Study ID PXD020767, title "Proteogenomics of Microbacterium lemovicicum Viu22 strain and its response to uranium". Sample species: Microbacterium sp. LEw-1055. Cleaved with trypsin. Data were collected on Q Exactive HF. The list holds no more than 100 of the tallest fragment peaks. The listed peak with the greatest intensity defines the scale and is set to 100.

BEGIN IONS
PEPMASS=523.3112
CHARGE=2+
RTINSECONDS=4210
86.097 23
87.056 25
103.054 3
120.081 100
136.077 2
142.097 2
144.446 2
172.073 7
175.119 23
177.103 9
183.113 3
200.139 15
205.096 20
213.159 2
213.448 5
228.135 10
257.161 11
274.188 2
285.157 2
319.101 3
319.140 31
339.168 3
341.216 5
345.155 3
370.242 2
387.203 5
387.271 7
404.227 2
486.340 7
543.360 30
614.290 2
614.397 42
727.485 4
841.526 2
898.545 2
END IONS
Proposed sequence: FGNIAGVIVR
Probability correct: 0.99
Molecular formula: C48H80N14O12
Intensity explained: 91%
Ion assignments: 175.12 -> y1, 274.19 -> y2, 387.27 -> y3, 486.34 -> y4, 543.36 -> y5, 614.40 -> y6, 727.49 -> y7, 841.53 -> y8, 898.55 -> y9, 205.10 -> b2, 319.14 -> b3, 257.16 -> y2-NH3, 370.24 -> y3-NH3, 177.10 -> a2, 172.07 -> int(GN), 200.14 -> int(NI-CO), 213.16 -> int(VI), 228.14 -> int(NI), 285.16 -> int(GNI), 341.22 -> int(IAGV), 86.10 -> imm. L/I, 87.06 -> imm. N, 120.08 -> imm. F